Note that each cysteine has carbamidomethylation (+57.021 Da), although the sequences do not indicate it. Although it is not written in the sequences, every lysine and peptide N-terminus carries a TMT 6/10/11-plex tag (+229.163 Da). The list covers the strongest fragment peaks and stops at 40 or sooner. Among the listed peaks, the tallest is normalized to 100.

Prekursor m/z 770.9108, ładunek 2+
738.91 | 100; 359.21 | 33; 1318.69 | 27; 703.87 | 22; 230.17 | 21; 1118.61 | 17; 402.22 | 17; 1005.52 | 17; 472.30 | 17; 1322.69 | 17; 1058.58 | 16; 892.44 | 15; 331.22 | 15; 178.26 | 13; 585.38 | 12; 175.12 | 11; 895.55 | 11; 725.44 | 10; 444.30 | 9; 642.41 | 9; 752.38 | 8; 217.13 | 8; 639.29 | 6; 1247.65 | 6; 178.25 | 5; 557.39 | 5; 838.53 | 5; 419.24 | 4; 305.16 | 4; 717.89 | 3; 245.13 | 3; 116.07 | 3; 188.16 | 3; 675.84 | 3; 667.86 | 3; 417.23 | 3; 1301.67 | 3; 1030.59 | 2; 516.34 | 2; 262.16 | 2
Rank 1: ELLGM(ox)LGM(diox)PFR - 0.85
Modifications: oxidation on M5 and dioxidation on M8; Molecular formula: C65[13C]4H114N15[15N]O19S2; Calculated monoisotopic mass: 1539.7992 Da; Mass error: +5.1 ppm; Share of listed intensity explained: 74%; Backbone bonds with an ion: 8 of 10; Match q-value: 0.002; Protein: Large ribosomal subunit protein uL5 (rplE, B8G1X8); Taxon: Desulfitobacterium hafniense; Observed mass: 1539.807 Da
Peaks accounted for: 175.12 is y1; 230.17 is tag ion; 305.16 is y2-NH3; 331.22 is a1; 359.21 is b1; 402.22 is y3-NH3; 419.24 is y3; 444.30 is a2; 472.30 is b2; 557.39 is a3; 585.38 is b3; 639.29 is y5; 642.41 is b4; 725.44 is b5-CH4SO; 738.91 is p-CH4SO^2+; 752.38 is y6; 838.53 is b6-CH4SO; 892.44 is y8-CH4SO; 895.55 is b7-CH4SO; 1005.52 is y9-CH4SO; 1058.58 is b8-CH4SO; 1118.61 is y10-CH4SO

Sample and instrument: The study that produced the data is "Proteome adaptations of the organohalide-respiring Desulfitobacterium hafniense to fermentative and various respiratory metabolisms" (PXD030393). Taxonomy: Desulfitobacterium hafniense DCB-2. The sample: strain: DCB-2; material: cells; extract: OFF-Gel peptide fraction; fraction: 06. Digestion was done with trypsin. The spectra come from Orbitrap Fusion Lumos, and fragmentation was by HCD.